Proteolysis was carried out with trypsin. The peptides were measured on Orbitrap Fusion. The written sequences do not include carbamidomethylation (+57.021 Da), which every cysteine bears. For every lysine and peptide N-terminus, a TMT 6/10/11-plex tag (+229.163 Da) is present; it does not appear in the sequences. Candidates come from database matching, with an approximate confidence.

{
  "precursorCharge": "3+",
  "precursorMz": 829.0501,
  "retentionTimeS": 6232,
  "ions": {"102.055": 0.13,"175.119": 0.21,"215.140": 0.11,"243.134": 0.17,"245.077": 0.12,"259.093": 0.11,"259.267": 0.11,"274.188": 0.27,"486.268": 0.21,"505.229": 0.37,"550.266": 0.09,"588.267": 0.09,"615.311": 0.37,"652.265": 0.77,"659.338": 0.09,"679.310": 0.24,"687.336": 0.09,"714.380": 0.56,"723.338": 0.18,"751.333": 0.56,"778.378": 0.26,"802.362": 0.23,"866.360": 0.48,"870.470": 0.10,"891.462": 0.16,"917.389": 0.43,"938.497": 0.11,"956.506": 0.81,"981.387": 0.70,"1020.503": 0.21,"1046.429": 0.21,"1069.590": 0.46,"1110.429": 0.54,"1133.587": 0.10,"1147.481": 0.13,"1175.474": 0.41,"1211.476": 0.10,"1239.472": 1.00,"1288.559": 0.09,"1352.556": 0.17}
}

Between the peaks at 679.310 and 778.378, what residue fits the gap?
The difference is 99.068, which corresponds to valine (V), residue mass 99.068.

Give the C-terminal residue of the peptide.
Arginine [R].

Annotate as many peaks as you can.
* 102.055 = imm. E
* 175.119 = y1+
* 215.140 = internal EL-CO
* 243.134 = internal EL
* 245.077 = internal DE
* 259.093 = internal EE
* 274.188 = y2+
* 486.268 = y4-CH4SO+
* 505.229 = b2+
* 550.266 = y4+
* 588.267 = b3-CH4SO+
* 615.311 = y5-CH4SO+
* 652.265 = b3+
* 679.310 = y5+
* 687.336 = b4-CH4SO+
* 714.380 = y6-CH4SO+
* 723.338 = a4+
* 751.333 = b4+
* 778.378 = y6+
* 802.362 = b5-CH4SO+
* 866.360 = b5+
* 891.462 = y7+
* 917.389 = b6-CH4SO+
* 956.506 = y8-CH4SO+
* 981.387 = b6+
* 1020.503 = y8+
* 1046.429 = b7-CH4SO+
* 1069.590 = y9-CH4SO+
* 1110.429 = b7+
* 1133.587 = y9+
* 1175.474 = b8-CH4SO+
* 1211.476 = a8+
* 1239.472 = b8+
* 1288.559 = b9-CH4SO+
* 1352.556 = b9+

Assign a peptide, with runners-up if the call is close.
1. CDM[+15.9949]VDDEELLELVEM[+15.9949]EVR (confidence 99%)

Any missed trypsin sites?
Count: 0.

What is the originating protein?
Elongation factor Tu (tuf, P33166), residues 139 to 156.